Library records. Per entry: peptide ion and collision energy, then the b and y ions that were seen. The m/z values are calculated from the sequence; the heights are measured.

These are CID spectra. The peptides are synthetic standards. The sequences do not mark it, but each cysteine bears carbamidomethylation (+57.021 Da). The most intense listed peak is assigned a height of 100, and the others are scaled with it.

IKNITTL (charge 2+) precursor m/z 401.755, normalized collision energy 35
132.102 18 y1
233.150 34 y2
235.160 3 b4^2
242.186 16 b2
334.197 29 y3
336.208 21 b6^2
345.213 16 y6^2
356.229 100 b3
469.313 32 b4
561.324 18 y5
570.361 29 b5
671.409 58 b6
689.419 18 y6

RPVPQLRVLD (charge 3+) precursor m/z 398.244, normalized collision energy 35
134.045 10 y1
225.645 5 b4^2
247.129 3 y2
254.161 39 b2
289.674 17 b5^2
308.195 3 y5^2
346.197 15 y3
353.230 18 b3
420.751 19 y7^2
424.267 10 b7^2
470.285 54 y8^2
473.801 33 b8^2
502.298 11 y4
530.343 100 b9^2
578.341 6 b5
615.382 21 y5
743.441 2 y6

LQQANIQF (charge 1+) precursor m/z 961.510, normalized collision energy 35
294.145 3 y2
370.208 4 b3
407.229 1 y3
441.246 4 b4
521.272 15 y4
555.289 18 b5
592.309 7 y5
668.373 100 b6
720.367 23 y6
796.431 63 b7
848.426 1 y7

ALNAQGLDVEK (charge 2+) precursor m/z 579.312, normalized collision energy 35
185.128 11 b2
276.155 11 y2
299.171 16 b3
370.208 26 b4
375.224 13 y3
394.711 5 y7^2
430.230 5 y8^2
487.251 63 y9^2
490.251 39 y4
498.267 37 b5
543.793 32 y10^2
555.289 16 b6
603.335 13 y5
660.356 100 y6
668.373 13 b7
783.400 13 b8
788.415 50 y7
859.452 39 y8
882.468 11 b9
973.495 61 y9
1011.511 13 b10

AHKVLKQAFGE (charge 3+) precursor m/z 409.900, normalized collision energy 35
148.060 19 y1
169.103 2 b3^2
205.082 28 y2
209.103 26 b2
218.637 1 b4^2
275.179 4 b5^2
337.198 7 b3
339.227 10 b6^2
340.174 3 y6^2
352.150 23 y3
396.716 13 y7^2
423.187 3 y4
436.267 6 b4
438.774 16 b8^2
446.250 3 y8^2
510.298 46 y9^2
512.309 96 b9^2
540.819 100 b10^2
549.351 29 b5
551.246 8 y5
578.827 18 y10^2
677.446 1 b6
679.341 4 y6

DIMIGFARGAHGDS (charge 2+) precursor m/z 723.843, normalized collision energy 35
229.118 10 b2
360.159 23 b3
415.157 21 y4
459.215 2 y9^2
473.243 6 b4
486.194 3 y5
487.726 16 y10^2
530.264 7 b5
543.216 9 y6
544.268 34 y11^2
585.298 40 b11^2
609.788 36 y12^2
613.809 31 b12^2
666.330 31 y13^2
671.322 98 b13^2
677.333 4 b6
699.317 12 y7
748.370 2 b7
770.354 23 y8
904.471 16 b8
917.422 22 y9
961.492 3 b9
974.444 100 y10
1032.530 47 b10
1087.528 23 y11
1169.588 4 b11
1218.568 7 y12

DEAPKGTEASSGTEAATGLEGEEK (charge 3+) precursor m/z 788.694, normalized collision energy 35
245.077 6 b2
276.155 5 y2
296.135 2 y5^2
299.645 2 b6^2
316.114 6 b3
352.677 1 y6^2
381.187 1 y7^2
405.198 9 y3
413.167 3 b4
431.711 1 y8^2
450.209 3 b9^2
462.219 36 y4
467.230 1 y9^2
493.725 6 b10^2
502.748 1 y10^2
541.262 5 b5
565.752 4 b12^2
567.270 2 y11^2
591.262 41 y5
598.283 12 b6
616.276 18 b13^2
617.794 7 y12^2
646.304 3 y13^2
680.797 34 b14^2
689.820 6 y14^2
699.331 7 b7
704.346 22 y6
716.315 49 b15^2
733.336 12 y15^2
751.834 54 b16^2
761.368 100 y7
768.855 11 y16^2
802.358 40 b17^2
828.373 6 b8
830.868 12 b18^2
833.376 3 y17^2
862.415 45 y8
883.900 3 y18^2
887.411 37 b19^2
899.411 9 b9
912.411 6 y19^2
933.452 47 y9
951.932 76 b20^2
976.458 1 y20^2
980.443 22 b21^2
986.443 37 b10
1004.490 29 y10
1024.985 3 y21^2
1044.964 43 b22^2
1060.503 10 y22^2
1073.475 7 b11
1109.485 37 b23^2
1130.496 4 b12
1133.532 3 y11
1231.544 3 b13
1234.580 2 y12
1360.586 5 b14
1431.623 6 b15

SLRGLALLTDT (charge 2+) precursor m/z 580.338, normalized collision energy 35
235.092 10 y2
336.140 15 y3
357.224 5 b3
412.771 21 b8^2
449.224 33 y4
463.295 21 b9^2
520.809 100 b10^2
527.330 31 b5
536.822 23 y10^2
562.308 79 y5
598.367 18 b6
633.345 5 y6
711.451 54 b7
803.451 3 y8
824.535 85 b8
925.583 36 b9
959.552 3 y9
1040.610 13 b10

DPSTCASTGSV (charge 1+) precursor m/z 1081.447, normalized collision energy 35
521.257 3 y6
561.197 11 b5
632.234 42 b6
681.287 16 y7
719.266 36 b7
782.335 7 y8
820.314 71 b8
869.367 7 y9
877.336 55 b9
964.368 100 b10
966.420 10 y10

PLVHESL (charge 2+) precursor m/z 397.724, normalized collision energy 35
132.102 13 y1
211.144 17 b2
219.134 23 y2
224.139 4 b4^2
288.661 20 b5^2
310.213 4 b3
332.177 100 b6^2
348.177 9 y3
447.271 21 b4
485.235 6 y4
576.314 26 b5
584.304 41 y5
663.346 18 b6
697.388 14 y6

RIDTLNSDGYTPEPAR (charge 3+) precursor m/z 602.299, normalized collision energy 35
285.156 25 y5^2
335.680 14 y6^2
343.209 14 y3
357.201 2 b6^2
385.219 2 b3
400.717 2 b7^2
417.211 2 y7^2
458.230 2 b8^2
472.251 6 y4
486.267 7 b4
546.751 3 y10^2
568.273 24 b10^2
569.304 100 y5
599.351 2 b5
618.796 71 b11^2
670.352 25 y6
713.394 9 b6
731.844 6 b13^2
800.426 2 b7
815.889 3 b15^2
833.415 3 y7
890.437 3 y8
915.453 8 b8
972.474 8 b9
1135.538 7 b10
1236.585 7 b11

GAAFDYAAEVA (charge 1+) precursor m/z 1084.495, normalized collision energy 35
625.262 2 b6
696.299 4 b7
767.336 7 b8
896.378 27 b9
995.447 100 b10

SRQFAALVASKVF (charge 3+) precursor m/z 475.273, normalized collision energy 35
166.086 7 y1
265.155 1 y2
325.697 2 y6^2
331.174 1 b6^2
387.716 8 b7^2
393.250 3 y3
437.251 14 b8^2
453.276 3 y9^2
516.285 4 b10^2
551.319 10 y5
580.333 10 b11^2
629.867 100 b12^2
650.387 3 y6
661.342 3 b6
774.426 3 b7